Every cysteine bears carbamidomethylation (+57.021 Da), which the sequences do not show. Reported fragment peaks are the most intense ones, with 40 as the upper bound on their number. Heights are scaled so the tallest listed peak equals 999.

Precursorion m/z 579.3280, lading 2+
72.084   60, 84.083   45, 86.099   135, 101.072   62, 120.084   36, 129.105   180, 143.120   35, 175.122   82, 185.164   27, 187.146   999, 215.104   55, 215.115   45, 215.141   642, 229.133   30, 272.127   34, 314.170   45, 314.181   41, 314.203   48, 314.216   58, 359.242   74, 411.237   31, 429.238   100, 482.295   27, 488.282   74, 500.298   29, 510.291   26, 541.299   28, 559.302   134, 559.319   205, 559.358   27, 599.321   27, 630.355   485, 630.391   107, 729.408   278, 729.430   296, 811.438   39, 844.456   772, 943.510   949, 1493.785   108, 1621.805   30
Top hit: TLVDVAAELAR
P(correct): 99%
Molecular formula: C50H88N14O17
Calculated monoisotopic mass: 1156.6452 Da
Error: -3.2 ppm
Bond coverage: 8 of 10
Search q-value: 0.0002
From protein: Oxidoreductase (Q8GMF5)
Observed mass: 1156.641 Da
Order not fixed by the main ion series: T1-L2, L9-A10
Matched peaks:
72.084   60 "unassigned", 84.083   45 "unassigned", 86.099   135 "imm L/I", 101.072   62 "unassigned", 120.084   36 "unassigned", 129.105   180 "unassigned", 143.120   35 "unassigned", 175.122   82 "y1", 185.164   27 "unassigned", 187.146   999 "a2", 215.104   55 "VD internal", 215.115   45 "unassigned", 215.141   642 "b2", 229.133   30 "y2-NH3", 272.127   34 "AAE internal", 314.170   45 "VDV internal", 314.181   41 "unassigned", 314.203   48 "b3", 314.216   58 "unassigned", 359.242   74 "y3", 411.237   31 "unassigned", 429.238   100 "b4", 482.295   27 "unassigned", 488.282   74 "y4", 500.298   29 "unassigned", 510.291   26 "b5-H2O", 541.299   28 "y5-H2O", 559.302   134 "unassigned", 559.319   205 "y5", 559.358   27 "unassigned", 599.321   27 "unassigned", 630.355   485 "y6", 630.391   107 "unassigned", 729.408   278 "unassigned", 729.430   296 "y7", 811.438   39 "unassigned", 844.456   772 "y8", 943.510   949 "y9", 1493.785   108 "unassigned", 1621.805   30 "unassigned"

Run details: Sample organism: Streptomyces globisporus. Conditions of this sample: material: mycelium; setting: rhizosphere isolate of wild medicinal plants; medium: ISP-4 broth; time: 3 days growth; extract: intracellular proteins, tryptic digest. Digest: trypsin. Data acquired on TripleTOF 5600.